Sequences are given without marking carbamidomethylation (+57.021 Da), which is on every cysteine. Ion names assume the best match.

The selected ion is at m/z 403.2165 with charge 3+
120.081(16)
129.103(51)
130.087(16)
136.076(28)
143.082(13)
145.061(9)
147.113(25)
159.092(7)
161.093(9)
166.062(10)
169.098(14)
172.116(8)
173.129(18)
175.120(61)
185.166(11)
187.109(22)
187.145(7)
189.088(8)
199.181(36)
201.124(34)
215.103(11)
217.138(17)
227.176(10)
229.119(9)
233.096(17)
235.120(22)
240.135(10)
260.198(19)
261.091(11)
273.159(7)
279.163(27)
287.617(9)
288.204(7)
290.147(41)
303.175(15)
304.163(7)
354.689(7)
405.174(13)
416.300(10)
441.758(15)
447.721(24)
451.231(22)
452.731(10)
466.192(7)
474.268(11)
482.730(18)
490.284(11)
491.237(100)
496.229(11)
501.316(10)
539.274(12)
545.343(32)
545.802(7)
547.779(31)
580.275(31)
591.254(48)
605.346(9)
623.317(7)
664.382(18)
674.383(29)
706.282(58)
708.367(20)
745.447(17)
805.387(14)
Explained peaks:
m/z 120.081: imm. F
m/z 175.120: y1
m/z 199.181: a2
m/z 227.176: b2
m/z 304.163: y2
m/z 354.689: y5 2+
m/z 447.721: y7 2+
m/z 451.231: y3
m/z 491.237: y8 2+
m/z 547.779: y9 2+
m/z 580.275: y4
m/z 708.367: y5
Suggested sequence: ILSGEKEFER
Est. probability: 99%
Next best: -
Mods: none
Elemental formula: C53H86N14O18
Theoretical neutral mass: 1206.6245 Da
Error: +2.7 ppm
Intensity explained: 29%
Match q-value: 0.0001
Protein's organism: Homo sapiens
Precursor neutral mass: 1206.628 Da
Order taken from the database: G4-E5

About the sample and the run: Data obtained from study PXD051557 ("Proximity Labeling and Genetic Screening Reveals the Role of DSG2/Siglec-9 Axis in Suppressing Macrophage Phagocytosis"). Derived from Homo sapiens. Cleaved with trypsin. MS2 spectra: HCD, acquired on Q Exactive.